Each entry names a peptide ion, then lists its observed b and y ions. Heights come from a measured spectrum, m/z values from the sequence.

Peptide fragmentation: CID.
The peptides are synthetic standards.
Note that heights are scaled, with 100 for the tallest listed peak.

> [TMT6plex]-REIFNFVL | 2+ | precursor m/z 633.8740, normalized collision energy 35
	386.271 | 2 (b1)
	388.237 | 2 (b4^2+)
	445.258 | 14 (b5^2+)
	515.314 | 3 (b2)
	518.792 | 74 (b6^2+)
	568.327 | 100 (b7^2+)
	628.398 | 1 (b3)
	775.466 | 2 (b4)
	889.509 | 4 (b5)
	1036.578 | 9 (b6)
	1135.646 | 1 (b7)

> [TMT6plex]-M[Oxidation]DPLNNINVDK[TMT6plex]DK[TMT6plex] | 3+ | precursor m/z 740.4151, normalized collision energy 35
	376.276 | 20 (y1)
	377.206 | 5 (b1)
	424.784 | 36 (y3^2+)
	482.297 | 2 (y4^2+)
	491.303 | 3 (y2)
	492.233 | 15 (b2)
	531.832 | 3 (y5^2+)
	589.285 | 6 (b3)
	645.395 | 3 (y7^2+)
	702.369 | 4 (b4)
	759.438 | 4 (y9^2+)
	816.412 | 2 (b5)
	848.561 | 4 (y3)
	864.971 | 100 (b11^2+)
	922.485 | 21 (b12^2+)
	930.455 | 2 (b6)
	963.588 | 9 (y4)
	1043.539 | 1 (b7)
	1062.656 | 2 (y5)
	1176.699 | 4 (y6)
	1371.678 | 6 (b10)

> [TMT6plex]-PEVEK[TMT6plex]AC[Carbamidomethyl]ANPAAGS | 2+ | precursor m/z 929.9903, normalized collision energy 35
	402.198 | 6 (y5)
	456.266 | 7 (b2)
	555.334 | 4 (b3)
	636.855 | 10 (b7^2+)
	672.373 | 12 (b8^2+)
	684.377 | 9 (b4)
	702.361 | 2 (y12^2+)
	729.395 | 100 (b9^2+)
	747.309 | 1 (y8)
	777.921 | 26 (b10^2+)
	813.440 | 84 (b11^2+)
	818.346 | 4 (y9)
	848.958 | 91 (b12^2+)
	877.469 | 49 (b13^2+)
	1041.635 | 6 (b5)
	1112.672 | 6 (b6)
	1175.604 | 4 (y10)
	1272.702 | 2 (b7)
	1304.647 | 4 (y11)
	1343.739 | 6 (b8)
	1403.715 | 2 (y12)
	1457.782 | 14 (b9)

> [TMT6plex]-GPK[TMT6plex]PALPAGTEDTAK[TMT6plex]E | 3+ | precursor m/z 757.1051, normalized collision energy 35
	287.192 | 5 (b1)
	371.255 | 10 (b3^2+)
	419.781 | 5 (b4^2+)
	455.300 | 67 (b5^2+)
	505.318 | 19 (y2)
	511.764 | 100 (y7^2+)
	540.275 | 3 (y8^2+)
	560.368 | 9 (b7^2+)
	576.355 | 20 (y3)
	595.887 | 44 (b8^2+)
	624.397 | 35 (b9^2+)
	674.921 | 15 (b10^2+)
	677.403 | 45 (y4)
	680.862 | 10 (y11^2+)
	716.380 | 4 (y12^2+)
	739.443 | 37 (b11^2+)
	741.502 | 18 (b3)
	792.430 | 30 (y5)
	796.956 | 75 (b12^2+)
	838.555 | 8 (b4)
	847.480 | 18 (b13^2+)
	882.998 | 11 (b14^2+)
	909.592 | 16 (b5)
	921.473 | 21 (y6)
	943.535 | 3 (y14^2+)
	992.062 | 20 (y15^2+)
	1022.676 | 63 (b6)
	1061.627 | 5 (b15^2+)
	1079.542 | 32 (y8)
	1150.579 | 10 (y9)
	1190.766 | 3 (b8)
	1247.788 | 58 (b9)
	1360.716 | 5 (y11)
	1528.806 | 5 (y13)

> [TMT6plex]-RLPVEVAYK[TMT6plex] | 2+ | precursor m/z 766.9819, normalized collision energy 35
	376.276 | 39 (y1)
	386.271 | 48 (b1)
	412.763 | 2 (b5^2+)
	462.297 | 3 (b6^2+)
	497.816 | 7 (b7^2+)
	499.355 | 15 (b2)
	517.808 | 2 (y7^2+)
	539.339 | 42 (y2)
	574.350 | 2 (y8^2+)
	579.348 | 6 (b8^2+)
	596.408 | 1 (b3)
	610.376 | 38 (y3)
	695.477 | 10 (b4)
	709.445 | 87 (y4)
	824.519 | 85 (b5)
	838.487 | 16 (y5)
	923.588 | 17 (b6)
	937.556 | 3 (y6)
	994.625 | 23 (b7)
	1034.608 | 100 (y7)
	1147.692 | 68 (y8)
	1157.688 | 32 (b8)